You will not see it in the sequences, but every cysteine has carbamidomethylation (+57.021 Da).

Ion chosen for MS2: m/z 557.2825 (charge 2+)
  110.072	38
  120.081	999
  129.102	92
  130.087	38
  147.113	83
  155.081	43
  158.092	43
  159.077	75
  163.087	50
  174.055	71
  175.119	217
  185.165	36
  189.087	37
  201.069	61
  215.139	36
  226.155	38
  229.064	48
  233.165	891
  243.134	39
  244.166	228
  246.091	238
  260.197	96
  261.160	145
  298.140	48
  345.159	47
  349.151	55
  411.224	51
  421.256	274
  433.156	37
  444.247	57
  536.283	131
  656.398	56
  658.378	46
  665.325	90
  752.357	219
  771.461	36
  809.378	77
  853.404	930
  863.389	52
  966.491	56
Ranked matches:
* FITSEDFVR [0.99]
Formula: C51H76N12O16; Share of listed intensity explained: 70%; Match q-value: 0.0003; From protein: Calcium-binding mitochondrial carrier protein Aralar1 isoform X1 (LOC118268110, A0A9R0D309); Residues: 50-58; Protein's organism: Spodoptera frugiperda; Stretches of unproven order: F7-V8
Assignments: imm F at 120.081, y1-NH3 at 158.092, y1 at 175.119, internal TS at 189.087, internal IT at 215.139, a2 at 233.165, b2 at 261.160, y3 at 421.256, internal TSED at 433.156, y4 at 536.283, y5 at 665.325, y6 at 752.357, y7 at 853.404, y8 at 966.491

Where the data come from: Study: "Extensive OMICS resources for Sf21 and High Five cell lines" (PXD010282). The study's record names Spodoptera frugiperda and Trichoplusia ni. Sample details: strain: Sf21; material: cells; extract: tryptic peptides, high pH reversed-phase prefractionated; method: MaxQuant Andromeda peak list, HCD FTMS. Enzyme used for proteolysis: trypsin. Processing: isotope clusters collapsed and converted to charge 1; other peaks left as measured.